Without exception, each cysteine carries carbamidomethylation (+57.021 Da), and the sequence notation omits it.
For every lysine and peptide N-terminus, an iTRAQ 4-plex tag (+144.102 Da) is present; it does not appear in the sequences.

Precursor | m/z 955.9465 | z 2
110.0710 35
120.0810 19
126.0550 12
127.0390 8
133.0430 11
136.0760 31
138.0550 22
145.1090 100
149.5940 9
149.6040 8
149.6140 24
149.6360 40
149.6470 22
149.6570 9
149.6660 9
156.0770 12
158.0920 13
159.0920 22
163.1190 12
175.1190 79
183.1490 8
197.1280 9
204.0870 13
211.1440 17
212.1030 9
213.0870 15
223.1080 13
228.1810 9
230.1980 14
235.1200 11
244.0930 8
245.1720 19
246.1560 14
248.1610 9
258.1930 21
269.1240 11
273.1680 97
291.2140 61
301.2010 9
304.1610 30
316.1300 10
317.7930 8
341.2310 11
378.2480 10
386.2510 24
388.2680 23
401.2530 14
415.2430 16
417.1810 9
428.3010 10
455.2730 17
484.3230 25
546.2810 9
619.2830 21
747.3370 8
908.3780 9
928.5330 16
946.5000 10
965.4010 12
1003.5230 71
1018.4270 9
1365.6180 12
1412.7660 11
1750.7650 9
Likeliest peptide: QICSCDGLTIWEER
Confidence: 99%
Other possibilities: n/a
Modifications: only the fixed ones | Calculated mass: 1909.8784 Da | Matched intensity: 42% | Bonds covered: 8 of 13 | Protein match: Copper chaperone for superoxide dismutase (Ccs, Q9WU84) | Protein positions: 242-255 | Protein's organism: Mus musculus | Order taken from the database: S4-D6, L8-I10, W11-E12
Peak annotations:
133.0430  immonium C(cam)
145.1090  cleaved tag
158.0920  y1-NH3
159.0920  immonium W
175.1190  y1
245.1720  a1
273.1680  b1
304.1610  y2
386.2510  b2
546.2810  b3
619.2830  y4
908.3780  b6
946.5000  y7
965.4010  b7
1003.5230  y8
1365.6180  y11

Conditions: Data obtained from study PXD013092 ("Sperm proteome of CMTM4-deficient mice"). Organism of origin: Mus musculus. Sample conditions: material: sperm; itraq mix: Cmtm4 knockout and wild type. The peptides come from proteins digested with trypsin. MS used: Q Exactive.